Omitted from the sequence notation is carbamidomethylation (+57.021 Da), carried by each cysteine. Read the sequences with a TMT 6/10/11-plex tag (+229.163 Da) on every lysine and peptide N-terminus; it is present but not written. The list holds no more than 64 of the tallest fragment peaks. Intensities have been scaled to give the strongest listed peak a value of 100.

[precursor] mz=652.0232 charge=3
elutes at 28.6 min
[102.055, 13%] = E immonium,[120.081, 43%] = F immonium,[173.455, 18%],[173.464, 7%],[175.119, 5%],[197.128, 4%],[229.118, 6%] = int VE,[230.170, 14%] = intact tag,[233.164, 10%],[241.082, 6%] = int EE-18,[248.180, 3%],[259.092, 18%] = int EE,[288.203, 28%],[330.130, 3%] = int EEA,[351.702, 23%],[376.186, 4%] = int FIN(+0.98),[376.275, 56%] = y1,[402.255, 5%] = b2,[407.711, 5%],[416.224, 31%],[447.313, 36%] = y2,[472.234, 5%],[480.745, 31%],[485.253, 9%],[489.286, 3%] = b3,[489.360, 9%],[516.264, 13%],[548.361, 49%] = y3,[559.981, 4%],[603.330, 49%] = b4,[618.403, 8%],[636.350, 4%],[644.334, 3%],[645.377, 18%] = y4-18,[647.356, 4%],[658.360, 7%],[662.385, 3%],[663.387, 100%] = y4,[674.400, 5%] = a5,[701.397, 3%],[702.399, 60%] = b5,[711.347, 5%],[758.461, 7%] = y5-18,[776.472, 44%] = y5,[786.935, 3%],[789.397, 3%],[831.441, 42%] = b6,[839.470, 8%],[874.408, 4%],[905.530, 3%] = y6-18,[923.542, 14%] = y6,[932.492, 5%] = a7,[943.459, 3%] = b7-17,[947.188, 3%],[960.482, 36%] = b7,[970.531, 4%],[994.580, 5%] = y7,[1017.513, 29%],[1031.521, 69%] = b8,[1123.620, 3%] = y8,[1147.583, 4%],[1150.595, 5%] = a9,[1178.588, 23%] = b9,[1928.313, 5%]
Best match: TASNVEEAFIN(+0.98)TAK
P(correct): 99%
Modifications: deamidation on N11; Intensity explained: 71%; Bonds covered: 12 of 13; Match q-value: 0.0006; From protein: Ras-related protein Rab-2A (RAB2A, P61019); Position in protein: 152-165; Observed mass: 1953.048 Da; Residues the ladder does not order: T1-A2

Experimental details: Sample source (organism): Homo sapiens. Sample details: material: sperm from semen; clinical group: normal. Enzymatic digestion was performed using trypsin. Note that the data were acquired on Orbitrap Fusion with HCD fragmentation.